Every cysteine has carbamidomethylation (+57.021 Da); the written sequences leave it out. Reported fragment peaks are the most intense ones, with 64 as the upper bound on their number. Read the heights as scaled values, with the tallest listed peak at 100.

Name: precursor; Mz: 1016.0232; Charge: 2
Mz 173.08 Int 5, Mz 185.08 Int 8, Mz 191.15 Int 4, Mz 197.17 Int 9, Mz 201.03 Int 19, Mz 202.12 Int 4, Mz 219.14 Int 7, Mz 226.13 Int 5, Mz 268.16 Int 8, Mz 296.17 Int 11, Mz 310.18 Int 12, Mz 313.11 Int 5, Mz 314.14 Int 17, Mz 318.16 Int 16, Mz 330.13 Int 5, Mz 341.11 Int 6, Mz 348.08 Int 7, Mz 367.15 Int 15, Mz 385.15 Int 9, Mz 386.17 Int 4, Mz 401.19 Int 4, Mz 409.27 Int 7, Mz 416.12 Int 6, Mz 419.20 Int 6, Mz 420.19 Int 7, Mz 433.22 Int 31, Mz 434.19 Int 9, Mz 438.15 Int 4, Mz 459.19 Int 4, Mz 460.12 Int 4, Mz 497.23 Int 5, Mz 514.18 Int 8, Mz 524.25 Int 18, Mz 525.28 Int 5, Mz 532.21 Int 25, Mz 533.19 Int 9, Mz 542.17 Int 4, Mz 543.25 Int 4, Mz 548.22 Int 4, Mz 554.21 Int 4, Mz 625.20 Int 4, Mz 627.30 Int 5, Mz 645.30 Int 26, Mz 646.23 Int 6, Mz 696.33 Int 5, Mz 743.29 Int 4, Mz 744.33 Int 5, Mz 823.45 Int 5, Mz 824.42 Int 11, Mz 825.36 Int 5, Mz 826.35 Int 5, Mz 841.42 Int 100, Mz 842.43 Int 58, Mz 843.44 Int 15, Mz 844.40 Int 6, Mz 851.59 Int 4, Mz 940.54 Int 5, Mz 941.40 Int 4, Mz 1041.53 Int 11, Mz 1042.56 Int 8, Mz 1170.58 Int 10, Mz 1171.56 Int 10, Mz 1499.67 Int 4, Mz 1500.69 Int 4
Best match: EAIAFSNQETVPVIVDGNK
Certainty: almost certain
Elemental formula: C89H143N23O31
Precursor error: -0.1 ppm
Bond coverage: 11 of 18
Protein match: Glutathione S-transferase-like (Tery_4017, Q10XI9)
Measured neutral mass: 2030.032 Da
Peak labels: {"a2": 173.08, "b2": 201.03, "b3-H2O": 296.17, "b3": 314.14, "y3": 318.16, "b4-H2O": 367.15, "b4": 385.15, "y4-NH3": 416.12, "y4": 433.22, "y4 13C": 434.19, "y5 or b5": 532.21, "y6-H2O": 627.30, "y6": 645.30, "y6 13C": 646.23, "y7": 744.33, "y8-H2O": 823.45, "y8-NH3": 824.42, "y8-NH3 13C": 825.36, "y8": 841.42, "y8 13C": 842.43, "y9": 940.54, "y10": 1041.53, "y10 13C": 1042.56, "y11": 1170.58}

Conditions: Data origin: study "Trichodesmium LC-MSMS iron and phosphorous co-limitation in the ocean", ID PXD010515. The sample was sourced from Trichodesmium erythraeum IMS101. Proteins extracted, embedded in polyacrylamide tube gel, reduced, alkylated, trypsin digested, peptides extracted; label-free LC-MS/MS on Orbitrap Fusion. Conditions of this sample: strain: IMS101. Digest: trypsin. The mass spectrometer was Orbitrap Fusion. Expect fragment mass errors of up to 0.5 m/z.